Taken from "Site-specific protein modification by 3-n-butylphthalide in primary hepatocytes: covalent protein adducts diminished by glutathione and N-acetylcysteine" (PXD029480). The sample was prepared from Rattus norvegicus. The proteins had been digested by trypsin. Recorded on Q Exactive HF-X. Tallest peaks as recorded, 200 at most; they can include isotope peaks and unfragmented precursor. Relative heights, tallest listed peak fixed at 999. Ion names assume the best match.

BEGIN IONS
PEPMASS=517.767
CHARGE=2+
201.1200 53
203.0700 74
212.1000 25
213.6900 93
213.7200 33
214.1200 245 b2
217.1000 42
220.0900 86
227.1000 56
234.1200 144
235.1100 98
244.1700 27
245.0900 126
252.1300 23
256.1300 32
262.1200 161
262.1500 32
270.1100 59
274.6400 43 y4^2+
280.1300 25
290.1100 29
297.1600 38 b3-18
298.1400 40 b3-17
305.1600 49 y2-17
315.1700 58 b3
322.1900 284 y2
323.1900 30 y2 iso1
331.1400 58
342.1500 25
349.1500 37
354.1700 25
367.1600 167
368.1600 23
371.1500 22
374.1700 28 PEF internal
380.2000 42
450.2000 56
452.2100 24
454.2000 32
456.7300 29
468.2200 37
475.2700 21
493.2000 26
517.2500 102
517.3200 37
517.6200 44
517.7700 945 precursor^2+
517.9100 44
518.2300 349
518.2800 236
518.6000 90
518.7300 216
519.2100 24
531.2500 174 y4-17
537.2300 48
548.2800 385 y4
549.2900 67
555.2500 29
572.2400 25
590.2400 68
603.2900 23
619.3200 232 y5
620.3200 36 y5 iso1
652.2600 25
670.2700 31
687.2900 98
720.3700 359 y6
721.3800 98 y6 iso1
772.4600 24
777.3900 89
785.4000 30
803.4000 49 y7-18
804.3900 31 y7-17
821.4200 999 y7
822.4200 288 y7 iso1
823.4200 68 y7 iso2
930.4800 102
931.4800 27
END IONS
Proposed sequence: NVTTAPEFR (99%)
Mods: none
Formula: C45H71N13O15
Monoisotopic mass: 1033.5193 Da
Precursor neutral mass: 1033.519 Da
Termini: one end was not made by the enzyme
Order not fixed by the main ion series: N1-V2, P6-E7, F8-R9